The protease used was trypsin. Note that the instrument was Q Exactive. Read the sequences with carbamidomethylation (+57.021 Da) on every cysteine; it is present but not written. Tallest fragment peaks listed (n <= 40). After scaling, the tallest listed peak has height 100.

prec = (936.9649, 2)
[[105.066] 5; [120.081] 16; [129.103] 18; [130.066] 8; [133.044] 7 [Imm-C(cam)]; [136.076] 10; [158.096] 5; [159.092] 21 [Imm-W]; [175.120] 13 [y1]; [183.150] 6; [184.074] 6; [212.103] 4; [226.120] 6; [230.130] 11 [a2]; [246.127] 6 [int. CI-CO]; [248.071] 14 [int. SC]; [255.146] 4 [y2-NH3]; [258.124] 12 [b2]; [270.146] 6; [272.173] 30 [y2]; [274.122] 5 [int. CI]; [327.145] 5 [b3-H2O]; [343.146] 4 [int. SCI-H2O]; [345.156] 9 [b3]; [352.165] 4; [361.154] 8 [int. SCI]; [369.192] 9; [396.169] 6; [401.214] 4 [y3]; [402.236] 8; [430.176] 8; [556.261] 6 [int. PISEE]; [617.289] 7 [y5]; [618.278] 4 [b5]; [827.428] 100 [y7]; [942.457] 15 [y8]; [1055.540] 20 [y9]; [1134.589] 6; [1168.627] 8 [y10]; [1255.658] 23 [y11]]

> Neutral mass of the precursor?
The m/z less the proton mass (1.00728), all multiplied by 2, is 1871.915 Da.

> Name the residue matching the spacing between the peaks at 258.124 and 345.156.
A gap of 87.032 fits serine (S), residue mass 87.032.

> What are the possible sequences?
WASCISIIDPISEEPR 0.99

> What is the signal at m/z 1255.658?
m/z: 1255.658 | Ion: y11 | Description: the last 11 residues (SIIDPISEEPR), charge 1+

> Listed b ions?
b2, b3 and b5.